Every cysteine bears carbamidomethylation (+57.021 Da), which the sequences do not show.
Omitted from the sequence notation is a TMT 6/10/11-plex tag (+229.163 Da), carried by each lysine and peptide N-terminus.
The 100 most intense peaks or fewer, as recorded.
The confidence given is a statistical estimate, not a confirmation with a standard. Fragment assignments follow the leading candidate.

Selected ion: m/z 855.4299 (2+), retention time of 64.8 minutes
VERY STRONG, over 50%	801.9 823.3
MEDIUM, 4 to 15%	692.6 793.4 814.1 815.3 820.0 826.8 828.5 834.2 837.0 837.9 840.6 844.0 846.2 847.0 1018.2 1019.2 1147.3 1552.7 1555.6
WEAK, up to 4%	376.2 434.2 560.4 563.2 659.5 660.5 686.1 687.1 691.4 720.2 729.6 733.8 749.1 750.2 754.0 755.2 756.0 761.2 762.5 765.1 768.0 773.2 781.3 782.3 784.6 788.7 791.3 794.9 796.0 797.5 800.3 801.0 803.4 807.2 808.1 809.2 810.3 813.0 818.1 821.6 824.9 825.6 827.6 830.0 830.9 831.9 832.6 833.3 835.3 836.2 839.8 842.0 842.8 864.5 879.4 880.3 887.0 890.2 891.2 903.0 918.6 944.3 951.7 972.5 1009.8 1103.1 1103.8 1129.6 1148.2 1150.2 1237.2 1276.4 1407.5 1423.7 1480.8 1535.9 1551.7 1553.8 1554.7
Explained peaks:
- y8, 890.2
- y10, 1018.2
- y11, 1147.3
- y12, 1276.4
- b3, 563.2
- b5, 749.1
- b6, 820.0
- b7, 891.2
- b8, 1019.2
- precursor-H2O²⁺, 846.2
- y11 iso1, 1148.2
Call: GFEEGAAQMSLGQR 99%
Mods: only the fixed ones
Calculated mass: 1708.8406 Da
Matched intensity: 12%
Bonds covered: 7 of 13
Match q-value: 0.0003
Measured neutral mass: 1708.845 Da

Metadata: Derived from Homo sapiens. Sample details: run type: fraction series; material: hiPSC-derived pancreatic endocrine cells and adult pancreatic islets (mixed in TMT pool); extract: basic pH reversed-phase peptide fraction. Peptides were produced with trypsin as the protease. The spectra come from Orbitrap Fusion, and fragmentation was by CID. Low-resolution MS/MS; allow 0.5 m/z on fragment masses.